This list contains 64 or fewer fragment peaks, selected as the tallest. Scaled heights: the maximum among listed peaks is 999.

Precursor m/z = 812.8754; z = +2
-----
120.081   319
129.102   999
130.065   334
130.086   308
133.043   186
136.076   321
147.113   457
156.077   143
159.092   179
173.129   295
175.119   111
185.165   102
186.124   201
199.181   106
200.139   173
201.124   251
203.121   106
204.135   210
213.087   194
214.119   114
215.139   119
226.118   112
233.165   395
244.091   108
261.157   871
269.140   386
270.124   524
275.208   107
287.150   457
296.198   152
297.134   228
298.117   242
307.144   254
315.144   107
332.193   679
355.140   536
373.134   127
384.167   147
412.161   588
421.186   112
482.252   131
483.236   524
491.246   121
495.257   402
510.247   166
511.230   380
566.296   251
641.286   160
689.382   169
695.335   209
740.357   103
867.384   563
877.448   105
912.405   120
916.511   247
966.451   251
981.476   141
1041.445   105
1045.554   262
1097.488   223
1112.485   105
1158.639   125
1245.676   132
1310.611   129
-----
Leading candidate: QWGGVMVGDEAYAGGK
Probability correct: 0.99
Other possibilities: none
Elemental formula: C71H105N19O23S | Calculated monoisotopic mass: 1623.7351 Da | Explained intensity: 59% | Source protein: Tryptophanase (tnaA, Q73R41) | Location: 61-76 | Organism: Treponema denticola
Annotated peaks:
-----
120.081   319 <unassigned>
129.102   999 <y(1)-H2O>
130.065   334 <unassigned>
130.086   308 <y(1)-NH3>
133.043   186 <unassigned>
136.076   321 <Imm-Y>
147.113   457 <y(1)>
156.077   143 <unassigned>
159.092   179 <Imm-W>
173.129   295 <unassigned>
175.119   111 <unassigned>
185.165   102 <unassigned>
186.124   201 <y(2)-H2O>
199.181   106 <unassigned>
200.139   173 <unassigned>
201.124   251 <unassigned>
203.121   106 <unassigned>
204.135   210 <y(2)>
213.087   194 <unassigned>
214.119   114 <internal-GGV>
215.139   119 <unassigned>
226.118   112 <unassigned>
233.165   395 <unassigned>
244.091   108 <unassigned>
261.157   871 <y(3)>
269.140   386 <unassigned>
270.124   524 <unassigned>
275.208   107 <unassigned>
287.150   457 <a(2)>
296.198   152 <unassigned>
297.134   228 <b(2)-H2O>
298.117   242 <b(2)-NH3>
307.144   254 <unassigned>
315.144   107 <b(2)>
332.193   679 <y(4)>
355.140   536 <b(3)-NH3>
373.134   127 <internal-GDEA>
384.167   147 <unassigned>
412.161   588 <b(4)-NH3>
421.186   112 <unassigned>
482.252   131 <unassigned>
483.236   524 <unassigned>
491.246   121 <unassigned>
495.257   402 <y(5)>
510.247   166 <b(5)-H2O>
511.230   380 <b(5)-NH3>
566.296   251 <y(6)>
641.286   160 <b(6)-H2O>
689.382   169 <unassigned>
695.335   209 <y(7)>
740.357   103 <b(7)-H2O>
867.384   563 <y(9)>
877.448   105 <unassigned>
912.405   120 <b(9)-H2O>
916.511   247 <unassigned>
966.451   251 <y(10)>
981.476   141 <unassigned>
1041.445   105 <b(10)-H2O>
1045.554   262 <unassigned>
1097.488   223 <y(11)>
1112.485   105 <b(11)-H2O>
1158.639   125 <unassigned>
1245.676   132 <unassigned>
1310.611   129 <y(14)>
-----

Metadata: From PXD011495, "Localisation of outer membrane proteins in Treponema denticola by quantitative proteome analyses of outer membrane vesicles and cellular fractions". Species sampled: Treponema denticola ATCC 35405. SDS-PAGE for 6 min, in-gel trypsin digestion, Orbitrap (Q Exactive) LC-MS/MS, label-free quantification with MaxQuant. Experimental condition: strain: ATCC 35405. Protein cleavage by trypsin. The peptide ions were fragmented by HCD; the mass spectrometer was Q Exactive.